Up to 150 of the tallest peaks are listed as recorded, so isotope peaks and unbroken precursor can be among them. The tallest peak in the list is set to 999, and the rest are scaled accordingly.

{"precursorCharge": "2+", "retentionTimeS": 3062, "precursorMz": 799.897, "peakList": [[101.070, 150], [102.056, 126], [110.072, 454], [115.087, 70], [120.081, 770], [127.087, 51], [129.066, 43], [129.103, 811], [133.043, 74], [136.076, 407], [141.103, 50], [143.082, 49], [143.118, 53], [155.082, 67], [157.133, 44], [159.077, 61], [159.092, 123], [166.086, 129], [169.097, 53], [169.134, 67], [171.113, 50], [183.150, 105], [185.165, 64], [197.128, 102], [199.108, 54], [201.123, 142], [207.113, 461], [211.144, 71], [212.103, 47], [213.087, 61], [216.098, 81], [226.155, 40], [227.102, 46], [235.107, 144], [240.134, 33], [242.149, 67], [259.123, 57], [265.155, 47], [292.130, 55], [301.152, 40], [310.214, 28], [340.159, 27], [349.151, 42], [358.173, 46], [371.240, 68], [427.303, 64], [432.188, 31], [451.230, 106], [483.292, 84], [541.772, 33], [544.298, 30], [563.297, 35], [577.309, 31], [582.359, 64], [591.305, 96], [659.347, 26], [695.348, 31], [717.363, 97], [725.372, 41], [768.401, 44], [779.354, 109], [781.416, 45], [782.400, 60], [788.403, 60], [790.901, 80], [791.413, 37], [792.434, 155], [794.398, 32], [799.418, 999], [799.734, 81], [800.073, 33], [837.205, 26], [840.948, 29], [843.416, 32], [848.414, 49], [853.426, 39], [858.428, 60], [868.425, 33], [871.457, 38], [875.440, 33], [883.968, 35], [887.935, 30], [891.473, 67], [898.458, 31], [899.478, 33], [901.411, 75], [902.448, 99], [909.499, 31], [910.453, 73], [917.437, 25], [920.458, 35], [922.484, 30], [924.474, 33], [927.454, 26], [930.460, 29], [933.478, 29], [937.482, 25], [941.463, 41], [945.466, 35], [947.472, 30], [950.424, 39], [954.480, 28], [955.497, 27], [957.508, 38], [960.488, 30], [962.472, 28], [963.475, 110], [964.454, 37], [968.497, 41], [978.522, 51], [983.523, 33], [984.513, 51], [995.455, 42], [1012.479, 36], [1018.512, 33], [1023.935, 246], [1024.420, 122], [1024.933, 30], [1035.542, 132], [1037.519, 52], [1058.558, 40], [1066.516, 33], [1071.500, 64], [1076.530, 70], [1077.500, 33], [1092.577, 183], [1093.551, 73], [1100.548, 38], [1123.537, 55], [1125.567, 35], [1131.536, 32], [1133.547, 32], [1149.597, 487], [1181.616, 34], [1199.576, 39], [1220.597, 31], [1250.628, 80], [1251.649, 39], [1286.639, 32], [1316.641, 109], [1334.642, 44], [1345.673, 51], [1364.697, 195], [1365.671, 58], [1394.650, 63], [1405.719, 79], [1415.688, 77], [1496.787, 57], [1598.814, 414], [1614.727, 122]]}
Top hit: SFGGTGGGSVRIGSGGVF
Confidence: almost certain
Other possibilities: none
PTMs: none; Chemical formula: C69H107N21O23; Bond coverage: 14 of 17; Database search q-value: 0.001; Observed mass: 1597.779 Da
Peaks accounted for: F immonium 120.08, y1 166.09, a2 207.11, int. GGT 216.10, b2 235.11, y2 265.16, b3 292.13, int. GGSV 301.15, b4 349.15, b5-H2O 432.19, b17++ 717.36, parent-H2O++ 790.90, y8 792.43, b11-H2O 945.47, b11 963.48, y10 978.52, y11-NH3 1018.51, y11 1035.54, b12-H2O 1058.56, b12 1076.53, y12 1092.58, b13 1133.55, y13 1149.60, b14 1220.60, y14 1250.63, b16-H2O 1316.64, b16 1334.64, y16 1364.70, b17-H2O 1415.69

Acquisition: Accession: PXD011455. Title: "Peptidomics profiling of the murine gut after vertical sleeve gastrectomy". Sample species: Mus musculus. Conditions of this sample: extract: 80% acetonitrile supernatant, HLB solid phase extraction, reduced and alkylated peptides. No protease digestion was performed before the peptides were measured. The experiment used Q Exactive as its mass spectrometer.